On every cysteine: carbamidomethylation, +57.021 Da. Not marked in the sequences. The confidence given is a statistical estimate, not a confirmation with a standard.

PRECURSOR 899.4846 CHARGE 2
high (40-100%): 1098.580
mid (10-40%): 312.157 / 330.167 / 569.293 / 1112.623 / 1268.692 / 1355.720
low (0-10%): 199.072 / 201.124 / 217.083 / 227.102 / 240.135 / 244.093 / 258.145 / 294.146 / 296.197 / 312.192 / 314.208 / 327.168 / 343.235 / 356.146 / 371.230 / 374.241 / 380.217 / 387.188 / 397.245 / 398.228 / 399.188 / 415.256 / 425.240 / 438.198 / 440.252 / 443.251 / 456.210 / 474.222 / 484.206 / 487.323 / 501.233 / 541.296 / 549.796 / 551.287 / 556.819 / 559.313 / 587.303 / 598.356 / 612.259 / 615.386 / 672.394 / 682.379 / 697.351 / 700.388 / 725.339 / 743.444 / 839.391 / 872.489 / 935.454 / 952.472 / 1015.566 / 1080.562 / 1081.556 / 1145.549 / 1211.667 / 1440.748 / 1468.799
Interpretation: ESLLSGIPEEQQLNLK
Posterior probability: 99%
Could also be: none
Mods: none; Elemental formula: C78H132N20O28; Monoisotopic mass: 1796.9520 Da; Error: +1.5 ppm; Bonds covered: 11 of 15; Order not fixed by the main ion series: E1-S2, P8-E9, N14-K16
Ion assignments: {"374.241": "y3 +NLK", "487.323": "y4 +L", "615.386": "y5 +Q", "743.444": "y6 +Q", "872.489": "y7 +E", "1098.580": "y9 +PE", "549.796": "y9^2", "1211.667": "y10 +I", "1268.692": "y11 +G", "1355.720": "y12 +S", "1468.799": "y13 +L", "217.083": "b2 +ES", "330.167": "b3 +L", "443.251": "b4 +L", "587.303": "b6 +SG", "700.388": "b7 +I", "598.356": "y5-NH3", "1080.562": "y9-H2O", "1081.556": "y9-NH3", "199.072": "b2-H2O", "312.157": "b3-H2O", "425.240": "b4-H2O", "569.293": "b6-H2O", "682.379": "b7-H2O", "415.256": "a4", "559.313": "a6", "672.394": "a7", "201.124": "int SL", "227.102": "int PE", "240.135": "int LSG-H2O", "258.145": "int LSG", "296.197": "int SLL-H2O", "314.208": "int SLL", "356.146": "int PEE", "371.230": "int LLSG", "484.206": "int PEEQ"}

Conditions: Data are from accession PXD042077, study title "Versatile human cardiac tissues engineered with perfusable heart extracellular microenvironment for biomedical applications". The sample material stems from Sus scrofa domesticus. Conditions of this sample: material: decellularized heart extracellular matrix hydrogel. Enzyme: trypsin. The measurements used Q Exactive HF as the mass spectrometer and HCD for fragmentation.